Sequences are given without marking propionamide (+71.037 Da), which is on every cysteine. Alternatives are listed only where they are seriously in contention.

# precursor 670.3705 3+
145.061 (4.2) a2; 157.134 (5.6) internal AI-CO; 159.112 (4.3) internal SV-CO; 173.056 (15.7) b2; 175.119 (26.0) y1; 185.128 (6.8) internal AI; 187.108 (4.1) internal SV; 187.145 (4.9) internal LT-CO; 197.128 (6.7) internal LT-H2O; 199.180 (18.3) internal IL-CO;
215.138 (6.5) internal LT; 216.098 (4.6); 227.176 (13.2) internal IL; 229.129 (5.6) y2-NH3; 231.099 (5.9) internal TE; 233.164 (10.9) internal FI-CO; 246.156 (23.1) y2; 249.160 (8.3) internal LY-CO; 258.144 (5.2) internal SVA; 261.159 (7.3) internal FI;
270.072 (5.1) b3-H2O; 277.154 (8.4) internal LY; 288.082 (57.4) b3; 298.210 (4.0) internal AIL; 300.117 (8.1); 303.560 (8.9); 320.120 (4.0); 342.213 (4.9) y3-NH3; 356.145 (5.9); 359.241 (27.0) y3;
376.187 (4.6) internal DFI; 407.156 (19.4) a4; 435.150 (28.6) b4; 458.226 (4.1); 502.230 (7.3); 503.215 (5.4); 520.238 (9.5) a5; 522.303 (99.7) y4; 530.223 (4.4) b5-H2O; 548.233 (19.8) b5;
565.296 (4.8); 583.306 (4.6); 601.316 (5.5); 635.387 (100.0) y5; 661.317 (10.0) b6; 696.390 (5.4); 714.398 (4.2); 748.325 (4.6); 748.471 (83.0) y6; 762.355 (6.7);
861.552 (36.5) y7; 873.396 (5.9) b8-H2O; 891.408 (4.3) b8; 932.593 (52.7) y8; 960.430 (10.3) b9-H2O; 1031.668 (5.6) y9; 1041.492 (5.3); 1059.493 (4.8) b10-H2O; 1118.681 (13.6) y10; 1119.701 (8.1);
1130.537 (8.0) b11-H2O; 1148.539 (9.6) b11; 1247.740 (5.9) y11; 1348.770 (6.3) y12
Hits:
1. DGDFILTESVAILLYLAR (confidence 99%)
Elemental formula: C93H149N21O28 | Monoisotopic mass: 2008.0881 Da | Matched intensity: 90% | Backbone bonds with an ion: 16 of 17 | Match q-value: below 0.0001 | From protein: Glutathione S-transferase theta-1 (GSTT1, Q2NL00) | Residues: 59-76 | Precursor neutral mass: 2008.090 Da | Order not shown by the fragments: D1-G2

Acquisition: The analysed material came from Bos taurus. Experimental condition: strain: German Holstein; material: kidney cortex and medulla; medium: total mixed ration, 15% crude protein. Protein digestion was performed with trypsin. Mass spectrometer: Q Exactive HF.